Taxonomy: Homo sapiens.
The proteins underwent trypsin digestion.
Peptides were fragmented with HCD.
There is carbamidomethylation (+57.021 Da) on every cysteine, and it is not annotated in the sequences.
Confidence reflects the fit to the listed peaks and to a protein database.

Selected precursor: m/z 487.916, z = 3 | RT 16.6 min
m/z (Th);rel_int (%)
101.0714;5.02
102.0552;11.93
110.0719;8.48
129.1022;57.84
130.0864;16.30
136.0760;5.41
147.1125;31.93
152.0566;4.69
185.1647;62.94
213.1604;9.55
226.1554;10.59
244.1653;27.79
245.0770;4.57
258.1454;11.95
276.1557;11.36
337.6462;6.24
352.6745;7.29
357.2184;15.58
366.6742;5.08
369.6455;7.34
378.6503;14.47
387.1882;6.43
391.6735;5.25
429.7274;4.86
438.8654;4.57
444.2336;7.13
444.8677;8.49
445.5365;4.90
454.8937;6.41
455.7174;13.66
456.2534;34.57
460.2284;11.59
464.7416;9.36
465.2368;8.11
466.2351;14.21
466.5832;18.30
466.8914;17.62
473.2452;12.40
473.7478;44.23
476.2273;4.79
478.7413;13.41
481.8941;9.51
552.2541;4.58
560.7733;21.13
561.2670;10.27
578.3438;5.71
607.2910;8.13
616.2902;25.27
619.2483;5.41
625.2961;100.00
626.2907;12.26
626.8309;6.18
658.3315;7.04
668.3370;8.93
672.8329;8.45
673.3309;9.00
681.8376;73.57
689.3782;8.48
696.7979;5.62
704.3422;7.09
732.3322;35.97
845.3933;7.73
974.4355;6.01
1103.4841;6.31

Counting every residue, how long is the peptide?
Number of residues: 12.

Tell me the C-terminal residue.
K, that is, lysine.

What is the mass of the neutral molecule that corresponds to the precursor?
The expression (m/z − 1.00728) × 3 evaluates to 1460.726 Da.

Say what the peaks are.
147.11 is y1 +K; 276.16 is y2 +E; 560.77 is y9(2+); 625.30 is y10(2+) +E; 681.84 is y11(2+) +I; 454.89 is y11(3+); 213.16 is b2 +VI; 456.25 is b4 +EN; 129.10 is y1-H2O; 130.09 is y1-NH3; 258.15 is y2-H2O; 387.19 is y3-H2O; 552.25 is y9-NH3(2+); 616.29 is y10-H2O(2+); 672.83 is y11-H2O(2+); 673.33 is y11-NH3(2+); 185.16 is a2; 245.08 is int DE; 102.06 is imm E

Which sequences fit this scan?
1. VIENRAMKDEEK, firm